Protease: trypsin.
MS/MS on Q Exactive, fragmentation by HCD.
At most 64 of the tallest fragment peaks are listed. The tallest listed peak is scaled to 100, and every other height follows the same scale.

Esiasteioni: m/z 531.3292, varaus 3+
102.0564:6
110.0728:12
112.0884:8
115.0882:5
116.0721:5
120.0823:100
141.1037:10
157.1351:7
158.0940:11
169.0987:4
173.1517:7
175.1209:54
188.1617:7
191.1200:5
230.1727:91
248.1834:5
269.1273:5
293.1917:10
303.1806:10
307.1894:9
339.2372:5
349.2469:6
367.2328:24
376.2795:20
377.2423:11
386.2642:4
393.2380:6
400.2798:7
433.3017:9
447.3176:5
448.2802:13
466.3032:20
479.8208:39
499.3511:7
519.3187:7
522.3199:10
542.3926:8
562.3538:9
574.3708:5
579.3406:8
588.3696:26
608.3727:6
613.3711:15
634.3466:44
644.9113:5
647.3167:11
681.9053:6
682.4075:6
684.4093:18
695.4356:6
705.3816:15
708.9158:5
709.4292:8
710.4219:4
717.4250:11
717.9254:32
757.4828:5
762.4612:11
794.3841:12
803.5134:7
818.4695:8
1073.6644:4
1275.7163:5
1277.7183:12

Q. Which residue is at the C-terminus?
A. Residue: arginine (R).

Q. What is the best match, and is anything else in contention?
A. [TMT6plex]-FAADAIK[TMT6plex]LER - 0.99

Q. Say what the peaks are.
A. 175.12 is y1, 479.82 is y6++, 1073.66 is y7, 608.37 is y9++, 377.24 is b1, 448.28 is b2, 519.32 is b3, 634.35 is b4, 705.38 is b5, 818.47 is b6, 588.37 is b7++, 644.91 is b8++, 709.43 is b9++, 158.09 is y1-NH3, 757.48 is y4-NH3, 349.25 is a1, 542.39 is internal AIK[TMT6plex], 102.06 is immonium E, 112.09 is immonium R-NH3, 120.08 is immonium F, 230.17 is cleaved tag

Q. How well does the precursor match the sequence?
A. The error is +9.9 ppm relative to the theoretical m/z of 531.3239.